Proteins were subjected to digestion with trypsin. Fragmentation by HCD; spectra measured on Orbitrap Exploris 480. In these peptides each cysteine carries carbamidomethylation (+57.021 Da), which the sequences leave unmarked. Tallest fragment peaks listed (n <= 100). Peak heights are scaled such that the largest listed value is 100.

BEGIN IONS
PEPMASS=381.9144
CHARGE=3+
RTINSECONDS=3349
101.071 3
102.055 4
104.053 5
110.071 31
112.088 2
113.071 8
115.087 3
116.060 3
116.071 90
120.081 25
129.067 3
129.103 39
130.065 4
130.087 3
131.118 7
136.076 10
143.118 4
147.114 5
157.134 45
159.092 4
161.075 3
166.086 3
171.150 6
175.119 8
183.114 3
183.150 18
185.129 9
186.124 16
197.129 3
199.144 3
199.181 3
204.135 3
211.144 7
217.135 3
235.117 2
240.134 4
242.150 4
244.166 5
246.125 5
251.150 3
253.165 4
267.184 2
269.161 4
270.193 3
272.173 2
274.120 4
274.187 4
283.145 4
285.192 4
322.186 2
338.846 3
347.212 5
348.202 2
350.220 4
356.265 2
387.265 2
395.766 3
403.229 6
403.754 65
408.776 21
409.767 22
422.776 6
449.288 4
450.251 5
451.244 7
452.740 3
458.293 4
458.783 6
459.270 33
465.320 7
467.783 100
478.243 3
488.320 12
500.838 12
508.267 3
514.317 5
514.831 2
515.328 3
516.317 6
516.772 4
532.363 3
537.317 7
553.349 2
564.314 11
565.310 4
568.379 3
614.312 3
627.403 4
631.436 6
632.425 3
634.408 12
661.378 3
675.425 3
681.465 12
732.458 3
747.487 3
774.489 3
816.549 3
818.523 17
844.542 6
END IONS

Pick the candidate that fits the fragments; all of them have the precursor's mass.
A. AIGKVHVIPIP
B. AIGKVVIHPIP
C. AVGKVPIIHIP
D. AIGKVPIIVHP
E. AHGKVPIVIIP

B fits best. Matched b and y ions: 9 for A, 11 for B, 3 for C, 6 for D and 3 for E.

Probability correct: 98%
Labelled peaks:
ion	m/z
immonium H	110.071
y1	116.071
a2	157.134
b2	185.129
y2-18	211.144
b3	242.150
internal GKV	285.192
internal IHP	348.202
internal VIH	350.220
b8^2	409.767
b9-18^2	449.288
b9^2	458.293
b10^2	514.831
b10^2 isotope	515.328
b6	568.379
y6	675.425
b7	681.465
y7	774.489
b8	818.523